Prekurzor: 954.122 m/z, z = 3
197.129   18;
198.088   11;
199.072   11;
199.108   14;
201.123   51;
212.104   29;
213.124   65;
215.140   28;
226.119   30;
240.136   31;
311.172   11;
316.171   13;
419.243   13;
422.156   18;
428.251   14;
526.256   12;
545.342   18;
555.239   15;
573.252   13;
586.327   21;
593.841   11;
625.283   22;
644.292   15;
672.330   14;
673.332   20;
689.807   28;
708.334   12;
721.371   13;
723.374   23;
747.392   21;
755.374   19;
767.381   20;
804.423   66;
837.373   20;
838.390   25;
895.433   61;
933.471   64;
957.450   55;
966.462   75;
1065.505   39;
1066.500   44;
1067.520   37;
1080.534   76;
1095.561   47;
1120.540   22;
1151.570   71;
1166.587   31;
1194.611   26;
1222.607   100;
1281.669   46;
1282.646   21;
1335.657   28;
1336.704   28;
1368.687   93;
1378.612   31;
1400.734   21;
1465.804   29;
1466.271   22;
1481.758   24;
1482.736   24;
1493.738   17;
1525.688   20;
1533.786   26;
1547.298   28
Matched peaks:
m/z 545.34: y(5)
m/z 747.39: y(7) +SD
m/z 804.42: y(8) +G
m/z 933.47: y(9) +E
m/z 1080.53: y(10) +F
m/z 1151.57: y(11) +A
m/z 1222.61: y(12) +A
m/z 573.25: b(5)
m/z 644.29: b(6) +A
m/z 957.45: b(9) +AEI
m/z 625.28: b(11)^2 +YE
m/z 1378.61: b(12) +E
m/z 689.81: b(12)^2
m/z 1525.69: b(13) +F
m/z 555.24: b(5)-18
m/z 422.16: int. YEE
Peptide call: EDEKAAAEIYEEFLAAFEGSDGNKVK
Probability correct: 0.99
Molecular formula: C126H190N30O46 | Monoisotopic mass: 2859.3450 Da | Backbone bonds with an ion: 13 of 25 | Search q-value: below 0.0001 | From protein: U2 snRNP-associated SURP motif-containing protein (U2surp, Q6NV83) | Protein positions: 108-133 | Protein's organism: Mus musculus | Measured neutral mass: 2859.344 Da | Order not fixed by the main ion series: E1-A5, A7-I9, Y10-E11, S20-D21, G22-K26

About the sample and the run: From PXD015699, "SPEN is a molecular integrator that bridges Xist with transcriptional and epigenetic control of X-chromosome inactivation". The biological material was derived from Mus musculus. The study asks how the Xist-binding protein SPEN mediates gene silencing during X-chromosome loss of activity in mouse embryos and embryonic stem cells. Proteomics after GFP-trap pull-down from nuclear extracts was used to identify protein partners of SPEN's SPOC domain. Recorded for this sample: material: nuclear extract; extract: GFP-trap immunoprecipitate. Proteins were proteolysed with trypsin. Instrument: Q Exactive HF-X, HCD.